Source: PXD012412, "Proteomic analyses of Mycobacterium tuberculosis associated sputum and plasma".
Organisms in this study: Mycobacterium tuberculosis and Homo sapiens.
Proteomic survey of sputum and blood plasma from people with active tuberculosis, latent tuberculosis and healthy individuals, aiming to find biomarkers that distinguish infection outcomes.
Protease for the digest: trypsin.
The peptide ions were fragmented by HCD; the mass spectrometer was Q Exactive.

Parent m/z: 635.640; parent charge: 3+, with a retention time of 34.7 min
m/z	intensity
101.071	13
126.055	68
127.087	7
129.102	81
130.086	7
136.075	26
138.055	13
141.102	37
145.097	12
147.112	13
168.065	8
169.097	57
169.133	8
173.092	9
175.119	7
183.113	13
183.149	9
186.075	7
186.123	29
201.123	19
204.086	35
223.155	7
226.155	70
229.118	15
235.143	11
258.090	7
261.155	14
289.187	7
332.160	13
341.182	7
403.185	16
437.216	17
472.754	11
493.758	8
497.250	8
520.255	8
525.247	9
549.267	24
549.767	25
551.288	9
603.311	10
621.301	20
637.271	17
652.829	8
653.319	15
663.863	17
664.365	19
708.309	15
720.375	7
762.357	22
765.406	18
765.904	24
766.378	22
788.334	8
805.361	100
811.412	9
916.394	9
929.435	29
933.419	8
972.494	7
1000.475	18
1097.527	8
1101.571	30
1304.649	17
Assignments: 175.119 [y1], 637.271 [y5], 708.309 [y6], 805.361 [y7], 403.185 [y7^2], 933.419 [y8], 762.357 [b6], 972.494 [b8], 788.334 [y7-NH3], 916.394 [y8-NH3], 235.143 [a2], 525.247 [int PC[Carbamidomethyl]GPI], 101.071 [Imm-Q], 136.075 [Imm-Y]
Candidate: VYK[Carbamidomethyl]PC[Carbamidomethyl]GPIQPATC[Carbamidomethyl]NSR 0.25; else [Carbamidomethyl]-VYKPC[Carbamidomethyl]GPIQPATC[Carbamidomethyl]NSR 0.10; else other 0.65
Same sequence; the site is what is uncertain.
Neutral mass: 1903.898 Da